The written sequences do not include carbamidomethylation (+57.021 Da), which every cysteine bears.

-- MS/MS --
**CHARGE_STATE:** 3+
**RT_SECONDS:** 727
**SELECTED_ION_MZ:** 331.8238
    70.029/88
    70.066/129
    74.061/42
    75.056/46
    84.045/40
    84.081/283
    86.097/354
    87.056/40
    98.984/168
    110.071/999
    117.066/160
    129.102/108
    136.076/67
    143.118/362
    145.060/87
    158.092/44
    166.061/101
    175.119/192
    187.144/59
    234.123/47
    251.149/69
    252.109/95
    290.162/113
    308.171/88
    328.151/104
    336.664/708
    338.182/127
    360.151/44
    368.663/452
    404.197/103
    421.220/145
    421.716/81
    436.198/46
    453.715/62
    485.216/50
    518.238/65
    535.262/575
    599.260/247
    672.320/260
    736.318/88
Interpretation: SGIHNM[Oxidation]YR
Match probability: 99%
PTMs: oxidation on M6; Chemical formula: C41H64N14O13S; Theoretical neutral mass: 992.4498 Da; Precursor error: -0.2 ppm; Matched intensity: 73%; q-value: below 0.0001; Residues whose order the peaks leave open: none
Fragment annotation:
imm(H) 110.071
y5-CH4SO 2+ 336.664
y4-CH4SO 535.262
y5 2+ 368.663
imm(L/I) 86.097
y5-CH4SO 672.320
y4 599.260
y1 175.119
a2 117.066
y3-CH4SO 421.220
y2 338.182
internal HN 252.109
internal GIH 308.171
y5 736.318
b2 145.060
y7-CH4SO 2+ 421.716
internal IH 251.149
imm(Y) 136.076
y7 2+ 453.715
y3 485.216
y1-NH3 158.092
y5-NH3 2+ 360.151
imm(N) 87.056

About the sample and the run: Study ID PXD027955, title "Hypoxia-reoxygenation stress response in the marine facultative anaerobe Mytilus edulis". Sample source (organism): Mytilus edulis. The protein sample was treated with trypsin for digestion. The instrument in this experiment was Q Exactive.